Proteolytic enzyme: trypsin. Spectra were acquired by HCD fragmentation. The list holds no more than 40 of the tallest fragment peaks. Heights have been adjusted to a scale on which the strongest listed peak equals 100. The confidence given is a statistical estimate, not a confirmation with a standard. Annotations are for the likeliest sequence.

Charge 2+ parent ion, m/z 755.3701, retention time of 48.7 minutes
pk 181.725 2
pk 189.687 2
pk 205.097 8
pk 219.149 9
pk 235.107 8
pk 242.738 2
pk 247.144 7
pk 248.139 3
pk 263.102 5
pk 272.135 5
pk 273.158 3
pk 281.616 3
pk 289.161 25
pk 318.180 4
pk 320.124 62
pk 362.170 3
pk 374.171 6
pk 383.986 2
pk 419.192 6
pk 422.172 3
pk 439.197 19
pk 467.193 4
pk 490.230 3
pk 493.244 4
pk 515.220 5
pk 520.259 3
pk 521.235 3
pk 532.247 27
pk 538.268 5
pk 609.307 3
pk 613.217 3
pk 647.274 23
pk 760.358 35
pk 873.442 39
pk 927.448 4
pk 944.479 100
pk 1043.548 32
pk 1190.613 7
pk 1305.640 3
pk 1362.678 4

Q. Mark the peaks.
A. y2 +NR = 289.16 | y4 +QD = 532.25 | y5 +D = 647.27 | y6 +L = 760.36 | y7 +L = 873.44 | y8 +A = 944.48 | y9 +V = 1043.55 | y10 +F = 1190.61 | y11 +D = 1305.64 | b2 +FG = 205.10 | b3 +D = 320.12 | b4 +F = 467.19 | y2-NH3 = 272.14 | y4-NH3 = 515.22 | y8-NH3 = 927.45 | a4 = 439.20 | int(FV-CO) = 219.15 | int(DF-CO) = 235.11 | int(FV) = 247.14 | int(DF) = 263.10 | int(FVA) = 318.18 | int(DFV) = 362.17 | int(GDFV) = 419.19

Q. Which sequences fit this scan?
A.
* FGDFVALLDQDNR: confident, 99%

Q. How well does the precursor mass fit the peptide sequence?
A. Calculated m/z 755.3703 implies an error of -0.2 ppm.